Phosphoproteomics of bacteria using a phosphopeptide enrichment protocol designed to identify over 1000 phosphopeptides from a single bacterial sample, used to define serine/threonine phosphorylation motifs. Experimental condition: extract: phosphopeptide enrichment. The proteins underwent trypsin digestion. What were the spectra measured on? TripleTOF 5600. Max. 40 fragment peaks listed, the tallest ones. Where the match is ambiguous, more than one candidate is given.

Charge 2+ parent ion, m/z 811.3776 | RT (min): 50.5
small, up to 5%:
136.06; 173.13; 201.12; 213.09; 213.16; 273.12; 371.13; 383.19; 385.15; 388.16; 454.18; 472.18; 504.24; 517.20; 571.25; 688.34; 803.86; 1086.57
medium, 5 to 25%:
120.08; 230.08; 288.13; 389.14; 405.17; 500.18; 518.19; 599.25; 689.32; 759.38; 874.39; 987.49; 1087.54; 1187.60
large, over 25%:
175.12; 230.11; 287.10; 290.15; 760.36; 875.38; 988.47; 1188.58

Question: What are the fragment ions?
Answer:
120.08: imm. F
173.13: int TV-28
175.12: y1
201.12: int TV
213.16: int VL
230.08: b2
273.12: y2-17
287.10: b3
290.15: y2
405.17: y3
504.24: y4
517.20: b5-18
518.19: b5-17
689.32: y6
760.36: y7
875.38: y8
988.47: y9
1087.54: y10
1188.58: y11

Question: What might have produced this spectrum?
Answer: DNGFTVLDAGQVN[+0.9840]DR
Assignment confidence: 0.99